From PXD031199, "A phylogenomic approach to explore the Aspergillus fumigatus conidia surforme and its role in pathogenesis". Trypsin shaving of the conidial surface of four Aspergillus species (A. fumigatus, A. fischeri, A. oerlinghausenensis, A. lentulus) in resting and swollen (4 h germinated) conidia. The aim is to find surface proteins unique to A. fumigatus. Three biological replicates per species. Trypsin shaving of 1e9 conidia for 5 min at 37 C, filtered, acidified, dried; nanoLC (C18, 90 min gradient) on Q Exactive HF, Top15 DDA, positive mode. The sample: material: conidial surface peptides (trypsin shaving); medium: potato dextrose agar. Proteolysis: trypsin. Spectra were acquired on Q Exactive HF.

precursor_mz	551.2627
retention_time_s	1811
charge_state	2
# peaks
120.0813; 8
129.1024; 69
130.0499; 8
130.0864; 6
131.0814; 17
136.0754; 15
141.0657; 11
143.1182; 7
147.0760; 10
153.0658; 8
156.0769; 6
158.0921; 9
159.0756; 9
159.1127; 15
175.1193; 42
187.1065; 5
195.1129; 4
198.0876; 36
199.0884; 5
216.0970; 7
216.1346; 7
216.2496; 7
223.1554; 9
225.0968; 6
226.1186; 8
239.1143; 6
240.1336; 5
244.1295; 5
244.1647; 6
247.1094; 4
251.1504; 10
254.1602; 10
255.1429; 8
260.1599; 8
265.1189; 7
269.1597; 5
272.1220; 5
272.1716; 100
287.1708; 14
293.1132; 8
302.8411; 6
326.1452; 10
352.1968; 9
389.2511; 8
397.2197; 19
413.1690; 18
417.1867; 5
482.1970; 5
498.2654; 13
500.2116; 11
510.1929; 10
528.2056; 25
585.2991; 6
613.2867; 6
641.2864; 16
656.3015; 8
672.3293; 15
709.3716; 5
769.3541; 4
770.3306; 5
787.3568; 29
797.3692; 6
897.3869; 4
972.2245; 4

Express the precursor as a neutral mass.
It is 1100.511 Da, since (m/z − 1.00728) × 2 gives that value.

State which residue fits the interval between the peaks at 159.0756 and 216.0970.
For a gap of 57.0214, the match is glycine (G), with residue mass 57.0215.

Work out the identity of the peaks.
130.05 is y1-NH3, 131.08 is a2, 141.07 is b2-H2O, 147.08 is y1, 159.08 is b2, 198.09 is b3-H2O, 199.09 is b3-H2O M+1, 216.10 is b3, 226.12 is int. SGV-H2O, 244.13 is int. SGV, 260.16 is y2, 272.12 is int. GVD, 326.15 is int. STH, 352.20 is int. THI, 397.22 is y3, 498.27 is y4, 585.30 is y5, 672.33 is y6, 770.33 is y7-NH3, 787.36 is y7

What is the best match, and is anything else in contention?
ASGVDSSTHIQ - very high

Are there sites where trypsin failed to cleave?
The peptide contains none.

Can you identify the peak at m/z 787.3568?
What appears at m/z 787.3568 is y7, namely the last 7 residues (DSSTHIQ), charge 1+.

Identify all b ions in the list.
b2 and b3.